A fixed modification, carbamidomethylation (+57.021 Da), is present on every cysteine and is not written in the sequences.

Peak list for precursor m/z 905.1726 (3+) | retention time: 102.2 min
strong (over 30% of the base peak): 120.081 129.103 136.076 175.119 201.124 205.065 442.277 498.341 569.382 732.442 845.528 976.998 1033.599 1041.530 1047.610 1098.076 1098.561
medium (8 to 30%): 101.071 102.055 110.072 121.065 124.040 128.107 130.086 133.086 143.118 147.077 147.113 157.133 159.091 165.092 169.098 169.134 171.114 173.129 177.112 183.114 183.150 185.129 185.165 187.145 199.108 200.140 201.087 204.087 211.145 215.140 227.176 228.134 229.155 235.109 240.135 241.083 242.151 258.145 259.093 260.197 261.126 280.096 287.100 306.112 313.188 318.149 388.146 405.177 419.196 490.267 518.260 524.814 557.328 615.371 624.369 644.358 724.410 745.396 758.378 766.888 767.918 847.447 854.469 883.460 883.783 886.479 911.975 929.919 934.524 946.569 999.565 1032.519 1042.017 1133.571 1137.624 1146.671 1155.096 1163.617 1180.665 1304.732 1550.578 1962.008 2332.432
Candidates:
* EEIPRVPIIVTGNDFSTLYAPLIR 99%
Theoretical neutral mass: 2712.4851 Da; Precursor error: +4.0 ppm; Share of listed intensity explained: 38%; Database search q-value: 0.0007; Neutral mass: 2712.496 Da
Matched peaks: 102.055 (a1); 120.081 (immonium F); 136.076 (immonium Y); 175.119 (y1); 240.135 (internal VTG-H2O); 241.083 (b2-H2O); 258.145 (internal VTG); 259.093 (b2); 287.100 (internal GND); 388.146 (internal TGND); 498.341 (y4); 569.382 (y5); 615.371 (b11-H2O++); 624.369 (b11++); 644.358 (b12-NH3++); 724.410 (b6); 732.442 (y6); 845.528 (y7); 934.524 (b8); 946.569 (y8); 1033.599 (y9); 1047.610 (b9); 1146.671 (b10); 1180.665 (y10); 1304.732 (b12)

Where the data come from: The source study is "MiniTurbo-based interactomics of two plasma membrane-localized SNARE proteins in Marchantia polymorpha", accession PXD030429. The origin of the sample is Marchantia polymorpha. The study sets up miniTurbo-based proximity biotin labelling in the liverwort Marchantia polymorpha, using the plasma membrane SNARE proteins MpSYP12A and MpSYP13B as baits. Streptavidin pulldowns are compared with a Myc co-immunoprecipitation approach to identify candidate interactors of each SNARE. Digestion enzyme: trypsin. MS2 spectra: HCD, acquired on Q Exactive.